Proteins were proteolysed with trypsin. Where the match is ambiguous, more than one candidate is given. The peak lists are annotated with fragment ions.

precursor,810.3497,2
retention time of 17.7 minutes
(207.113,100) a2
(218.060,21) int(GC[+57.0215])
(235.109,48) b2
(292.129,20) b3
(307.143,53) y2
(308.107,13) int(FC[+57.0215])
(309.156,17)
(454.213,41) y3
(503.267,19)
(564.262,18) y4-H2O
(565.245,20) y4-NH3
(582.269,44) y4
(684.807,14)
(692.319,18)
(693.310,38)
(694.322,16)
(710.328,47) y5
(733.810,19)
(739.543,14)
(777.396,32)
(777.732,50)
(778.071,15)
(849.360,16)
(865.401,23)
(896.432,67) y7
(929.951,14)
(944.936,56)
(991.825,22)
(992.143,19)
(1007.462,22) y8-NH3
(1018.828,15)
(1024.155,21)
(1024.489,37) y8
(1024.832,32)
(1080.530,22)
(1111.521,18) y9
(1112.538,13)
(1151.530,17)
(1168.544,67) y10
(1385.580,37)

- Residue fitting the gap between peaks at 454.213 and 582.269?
  A difference of 128.056 is observed; it matches glutamine (Q), residue mass 128.059.

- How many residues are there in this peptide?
  Number of residues: 14.

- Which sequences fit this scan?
  SFGC[+57.0215]GSQSVQQFC[+57.0215]K
How sure: secure